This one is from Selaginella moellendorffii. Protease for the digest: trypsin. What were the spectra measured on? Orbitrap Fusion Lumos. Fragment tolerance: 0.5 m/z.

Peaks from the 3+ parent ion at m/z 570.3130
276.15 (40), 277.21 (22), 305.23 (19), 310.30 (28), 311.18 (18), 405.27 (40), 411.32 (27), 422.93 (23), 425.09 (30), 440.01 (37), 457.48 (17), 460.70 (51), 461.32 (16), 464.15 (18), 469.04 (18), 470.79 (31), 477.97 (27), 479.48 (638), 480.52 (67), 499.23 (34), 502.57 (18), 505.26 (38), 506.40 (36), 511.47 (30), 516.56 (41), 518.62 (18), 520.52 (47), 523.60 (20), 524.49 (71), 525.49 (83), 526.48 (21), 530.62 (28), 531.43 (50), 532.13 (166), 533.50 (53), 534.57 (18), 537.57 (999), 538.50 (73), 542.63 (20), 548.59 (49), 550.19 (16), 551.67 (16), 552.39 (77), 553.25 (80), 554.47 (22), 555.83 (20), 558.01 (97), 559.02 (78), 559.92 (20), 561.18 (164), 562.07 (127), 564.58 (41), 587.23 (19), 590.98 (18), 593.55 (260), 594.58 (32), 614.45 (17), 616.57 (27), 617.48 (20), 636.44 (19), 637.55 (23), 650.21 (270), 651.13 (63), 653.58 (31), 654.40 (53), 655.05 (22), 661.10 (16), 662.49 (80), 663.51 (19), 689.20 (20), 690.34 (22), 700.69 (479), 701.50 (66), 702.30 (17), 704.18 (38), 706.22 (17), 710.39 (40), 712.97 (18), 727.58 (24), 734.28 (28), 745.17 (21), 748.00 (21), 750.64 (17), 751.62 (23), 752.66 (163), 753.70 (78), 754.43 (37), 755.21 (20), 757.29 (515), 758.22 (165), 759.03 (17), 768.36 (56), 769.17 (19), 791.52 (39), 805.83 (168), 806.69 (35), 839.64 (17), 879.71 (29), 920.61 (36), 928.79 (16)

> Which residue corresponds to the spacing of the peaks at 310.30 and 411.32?
The two peaks differ by 101.02; this matches threonine (T), residue mass 101.05.

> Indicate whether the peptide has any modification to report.
No modification to report.

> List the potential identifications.
VPLTIIDTPSRPEDR
P(correct): 0.99
Lower-ranked matches: none close

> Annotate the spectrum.
b_3 310.30, b_4 411.32, y_8(2+) 479.48, b_5 524.49, y_14(3+) 537.57, y_10(2+) 593.55, y_11(2+) 650.21, y_12(2+) 700.69, b_7 752.66, b_7 isotope 753.70, y_13(2+) 757.29, y_14(2+) 805.83

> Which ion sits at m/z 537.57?
The peak at m/z 537.57 is the ion y_14(3+), which here means the last 14 residues (PLTIIDTPSRPEDR), charge 3+.